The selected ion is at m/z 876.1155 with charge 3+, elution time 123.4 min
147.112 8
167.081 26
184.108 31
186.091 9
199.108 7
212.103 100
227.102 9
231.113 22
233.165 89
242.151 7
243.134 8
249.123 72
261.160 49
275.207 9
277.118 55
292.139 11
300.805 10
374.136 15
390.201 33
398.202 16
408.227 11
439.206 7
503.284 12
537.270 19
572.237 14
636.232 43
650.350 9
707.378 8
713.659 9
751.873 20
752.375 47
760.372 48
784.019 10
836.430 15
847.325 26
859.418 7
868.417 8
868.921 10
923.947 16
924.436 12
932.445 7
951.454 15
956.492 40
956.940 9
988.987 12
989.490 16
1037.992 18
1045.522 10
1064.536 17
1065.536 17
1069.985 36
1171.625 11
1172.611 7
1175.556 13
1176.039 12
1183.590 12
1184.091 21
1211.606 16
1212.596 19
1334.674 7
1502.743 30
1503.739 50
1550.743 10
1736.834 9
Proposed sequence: FIFELIQNADTYSKPVPHQHEL, 99%
Molecular formula: C122H180N30O35
Mass error: +0.7 ppm
Matched intensity: 36%
Cleavages seen: 13 of 21
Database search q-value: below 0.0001
Organism: Rattus norvegicus
Residues the ladder does not order: F1-I2, N8-A9, D10-T11, S13-K14, P15-V16, P17-Q19, E21-L22
Peak annotations:
398.202 y3
760.372 y6
956.492 y8
1171.625 y10
1334.674 y11
1550.743 y13
868.417 y15++
932.445 y16++
988.987 y17++
1045.522 y18++
261.160 b2
408.227 b3
537.270 b4
650.350 b5
1183.590 b20++
243.134 y2-H2O
859.418 y15-H2O++
923.947 y16-NH3++
233.165 a2
390.201 int. IFE
503.284 int. IFEL
868.921 y15++ 13C
989.490 y17++ 13C
1184.091 b20++ 13C

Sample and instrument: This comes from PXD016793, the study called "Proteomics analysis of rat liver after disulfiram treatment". The biological source of the sample is Rattus norvegicus. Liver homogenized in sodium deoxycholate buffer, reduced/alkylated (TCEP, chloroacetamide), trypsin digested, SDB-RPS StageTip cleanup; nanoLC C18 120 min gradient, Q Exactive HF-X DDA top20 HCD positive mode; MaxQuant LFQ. The sample: strain: Sprague-Dawley; material: liver; treatment: none (standard diet alone); dose: 0 mg/kg body weight; medium: standard diet; time: 12 weeks. The protease here was trypsin. Fragmentation method: HCD.